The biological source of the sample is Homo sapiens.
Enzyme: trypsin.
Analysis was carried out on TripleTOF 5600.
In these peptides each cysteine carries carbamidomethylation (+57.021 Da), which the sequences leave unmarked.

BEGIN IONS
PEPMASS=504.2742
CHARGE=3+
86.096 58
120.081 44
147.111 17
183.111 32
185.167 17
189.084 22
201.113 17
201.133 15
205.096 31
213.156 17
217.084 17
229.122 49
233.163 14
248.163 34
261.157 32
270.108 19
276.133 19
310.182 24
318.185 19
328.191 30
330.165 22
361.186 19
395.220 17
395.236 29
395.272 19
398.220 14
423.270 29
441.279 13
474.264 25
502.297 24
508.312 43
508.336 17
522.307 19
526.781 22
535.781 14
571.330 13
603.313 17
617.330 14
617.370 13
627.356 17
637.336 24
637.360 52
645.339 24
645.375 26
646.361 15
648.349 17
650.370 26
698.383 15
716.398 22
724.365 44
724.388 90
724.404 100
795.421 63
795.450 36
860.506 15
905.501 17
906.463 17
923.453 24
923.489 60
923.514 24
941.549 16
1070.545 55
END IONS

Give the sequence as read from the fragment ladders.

A precursor at m/z 504.2742 with charge 3+ means a neutral mass of 1509.801 Da.

y ions in order from the C-terminus, measured from water plus a proton (19.018):
y1 147.111: +128.093 = K
y2 248.163: +101.052 = T
y3 395.236: +147.073 = F
y4 508.312: +113.076 = L/I
y5 637.360: +129.048 = E
y6 724.388: +87.028 = S
y7 795.421: +71.033 = A
y? 923.489: +128.068 = a gap that could be Q, or A + G
y? 1070.545: +147.056 = F
Gap between the last y ion and the whole peptide (MH+): 440.26 = a gap of unknown composition

b series, N-terminal residue first, counted from a proton (1.007):
b2 229.122: +228.115 = a gap that could be D + L/I, or E + V
b3 328.191: +99.069 = V
b4 441.279: +113.088 = L/I
b6 645.375: +204.096 = a gap that could be F + G
b7 716.398: +71.023 = A

Given the precursor mass, the b ion at 645.375 and the y ion at 923.489 break bonds that are 57.05 apart: G

That gives [228.115 Da]VLFGAASELFTK; these steps do not settle the rest. L is written for L/I.

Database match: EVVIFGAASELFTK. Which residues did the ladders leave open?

- EV: calculated 228.111, observed 228.115
Peptide mass: 1509.808 Da (calculated).

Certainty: 99%
Matched peaks: 724.388 (y(6)) | 795.421 (y(7)) | 923.489 (y(9)) | 86.096 (immonium L/I) | 1070.545 (y(10)) | 637.360 (y(5)) | 229.122 (b(2)) | 120.081 (immonium F) | 508.312 (y(4)) | 248.163 (y(2)) | 205.096 (internal-FG) | 328.191 (b(3)) | 395.236 (y(3)) | 423.270 (b(4)-H2O) | 645.375 (b(6)) | 310.182 (b(3)-H2O) | 526.781 (y(10)-H2O 2+) | 716.398 (b(7)) | 276.133 (internal-FGA) | 318.185 (internal-IFG) | 906.463 (y(9)-NH3) | 147.111 (y(1)) | 395.220 (y(11) 3+) | 627.356 (b(6)-H2O) | 217.084 (internal-SE) | 698.383 (b(7)-H2O) | 398.220 (y(7) 2+) | 535.781 (y(10) 2+) | 617.370 (a(6)) | 441.279 (b(4))